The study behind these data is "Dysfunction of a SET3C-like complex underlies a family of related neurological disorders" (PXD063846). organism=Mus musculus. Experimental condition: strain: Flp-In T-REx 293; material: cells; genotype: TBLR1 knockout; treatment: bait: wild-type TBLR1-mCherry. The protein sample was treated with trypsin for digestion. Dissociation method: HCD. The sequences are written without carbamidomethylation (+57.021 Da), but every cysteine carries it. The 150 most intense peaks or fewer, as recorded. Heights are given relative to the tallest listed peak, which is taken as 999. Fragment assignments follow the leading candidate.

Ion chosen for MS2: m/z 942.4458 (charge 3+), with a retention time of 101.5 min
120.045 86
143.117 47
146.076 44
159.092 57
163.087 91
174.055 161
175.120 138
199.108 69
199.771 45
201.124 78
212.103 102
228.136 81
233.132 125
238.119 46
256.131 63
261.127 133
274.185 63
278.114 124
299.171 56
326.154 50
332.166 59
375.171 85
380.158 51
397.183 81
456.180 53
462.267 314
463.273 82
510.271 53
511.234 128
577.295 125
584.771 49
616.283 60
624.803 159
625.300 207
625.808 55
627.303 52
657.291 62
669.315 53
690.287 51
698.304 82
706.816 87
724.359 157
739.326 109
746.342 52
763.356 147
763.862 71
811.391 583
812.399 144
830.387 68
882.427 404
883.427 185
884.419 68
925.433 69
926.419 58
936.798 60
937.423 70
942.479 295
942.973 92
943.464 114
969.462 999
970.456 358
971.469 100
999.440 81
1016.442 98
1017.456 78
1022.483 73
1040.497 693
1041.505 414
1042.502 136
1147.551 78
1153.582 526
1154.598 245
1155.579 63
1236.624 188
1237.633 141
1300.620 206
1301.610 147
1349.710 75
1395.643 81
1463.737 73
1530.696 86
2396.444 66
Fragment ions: 175.120 (y1 +R), 274.185 (y2 +V), 462.267 (y4 +ST), 577.295 (y5 +D), 724.359 (y6 +F), 811.391 (y7 +S), 882.427 (y8 +A), 969.462 (y9 +S), 1040.497 (y10 +A), 1153.582 (y11 +L), 1300.620 (y12 +M(+15.99)), 278.114 (b2 +W(+3.99)S), 375.171 (b3 +P), 1016.442 (b10), 1022.483 (y10-18), 1236.624 (y12-64), 1349.710 (y13-64), 163.087 (a1), 199.108 (internal PT), 201.124 (internal TV), 212.103 (internal NP), 228.136 (internal NL), 233.132 (internal LM(+15.99)-28), 238.119 (internal PTG-18), 256.131 (internal PTG), 261.127 (internal LM(+15.99)), 299.171 (internal ANL), 332.166 (internal M(+15.99)LA), 397.183 (internal NPNA), 159.092 (imm(W)), 463.273 (y4+i), 812.399 (y7+i), 883.427 (y8+i), 1041.505 (y10+i), 1042.502 (y10+2i), 1237.633 (y12-64+i)
Sequence: W(+3.99)SPTGPGTNNPNANLM(+15.99)LASASFDSTVR (90%)
PTMs: oxidation to kynurenine on W1 and oxidation on M16
Share of listed intensity explained: 62%
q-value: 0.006
From protein: F-box-like/WD repeat-containing protein TBL1XR1 (Tbl1xr1, Q8BHJ5)
Position in protein: 399-425
Organism: Mus musculus
Residues whose order the peaks leave open: W1-S2, T4-N10, P11-L15, S24-T25